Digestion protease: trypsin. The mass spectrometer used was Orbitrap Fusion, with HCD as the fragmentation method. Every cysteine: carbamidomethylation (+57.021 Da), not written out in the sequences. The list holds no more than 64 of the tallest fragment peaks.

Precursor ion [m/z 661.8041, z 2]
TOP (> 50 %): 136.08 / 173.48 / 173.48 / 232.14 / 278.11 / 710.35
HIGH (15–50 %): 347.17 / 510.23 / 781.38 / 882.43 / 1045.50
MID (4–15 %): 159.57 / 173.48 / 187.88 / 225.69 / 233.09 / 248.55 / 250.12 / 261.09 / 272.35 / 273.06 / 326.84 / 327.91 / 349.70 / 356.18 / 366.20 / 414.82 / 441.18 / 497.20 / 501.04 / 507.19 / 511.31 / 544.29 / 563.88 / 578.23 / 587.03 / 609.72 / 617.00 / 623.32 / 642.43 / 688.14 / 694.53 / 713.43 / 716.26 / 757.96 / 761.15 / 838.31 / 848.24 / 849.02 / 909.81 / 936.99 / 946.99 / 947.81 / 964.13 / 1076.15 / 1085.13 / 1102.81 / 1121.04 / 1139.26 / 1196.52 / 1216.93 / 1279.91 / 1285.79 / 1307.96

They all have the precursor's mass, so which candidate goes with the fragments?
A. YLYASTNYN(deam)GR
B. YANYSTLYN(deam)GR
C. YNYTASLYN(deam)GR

Result: C, YNYTASLYN(deam)GR. Compare the matched b and y ions: 3 for A, 4 for B and 10 for C.

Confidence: 99%
Peak identities: immonium Y at 136.08, b2 at 278.11, y6 at 710.35, y2 at 232.14, y8 at 882.43, y7 at 781.38, y3 at 347.17, y4 at 510.23, y9 at 1045.50, a2 at 250.12, b2-NH3 at 261.09, y5 at 623.32, b3 at 441.18